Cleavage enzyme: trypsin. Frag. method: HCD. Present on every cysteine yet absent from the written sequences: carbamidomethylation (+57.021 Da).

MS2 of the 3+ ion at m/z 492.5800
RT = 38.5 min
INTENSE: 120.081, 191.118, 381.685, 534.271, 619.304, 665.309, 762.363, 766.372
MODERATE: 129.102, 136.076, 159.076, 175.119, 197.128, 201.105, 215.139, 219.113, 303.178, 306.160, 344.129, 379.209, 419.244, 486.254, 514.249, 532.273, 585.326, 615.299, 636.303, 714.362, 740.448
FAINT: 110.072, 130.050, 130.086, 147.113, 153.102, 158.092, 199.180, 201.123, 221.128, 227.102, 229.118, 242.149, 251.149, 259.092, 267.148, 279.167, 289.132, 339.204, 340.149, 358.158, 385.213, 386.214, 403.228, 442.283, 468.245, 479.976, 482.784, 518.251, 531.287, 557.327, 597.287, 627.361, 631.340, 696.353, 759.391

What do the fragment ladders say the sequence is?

From precursor m/z 492.5800 and charge 3+, the neutral mass comes to 1474.718 Da.

We read the y series from the C-terminus, starting from water plus a proton (19.018):
y1 175.119: +156.101 = R
y2 306.160: +131.041 = M
y3 419.244: +113.084 = L/I
y4 534.271: +115.027 = D
y5 665.309: +131.038 = M
y6 762.363: +97.054 = P
Taking the last y ion from MH+ leaves 713.36 = a gap, not read here

We read the b series from the N-terminus, starting from a proton (1.007):
b ion 486.254: +485.247 = a gap, not read here
b ion 585.326: +99.072 = V
b ion 714.362: +129.036 = E

Putting the steps together: <gap 485.247>VEPMDLMR. This is not a full sequence. Read L as L or I.

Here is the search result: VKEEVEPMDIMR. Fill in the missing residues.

VKEE weighs 485.249, for the gap of 485.247.
Total: 1474.716 Da calculated, 1474.718 Da from the precursor.

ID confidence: confident
Fragment matches: y(1)+ (175.119), y(2)+ (306.160), y(3)+ (419.244), y(4)+ (534.271), y(5)+ (665.309), y(6)+ (762.363), y(6)++ (381.685), b(4)+ (486.254), b(5)+ (585.326), b(6)+ (714.362), y(1)-NH3+ (158.092), y(2)-NH3+ (289.132), b(3)-H2O+ (339.204), b(4)-H2O+ (468.245), b(6)-H2O+ (696.353), a(5)+ (557.327), int. PMD (344.129)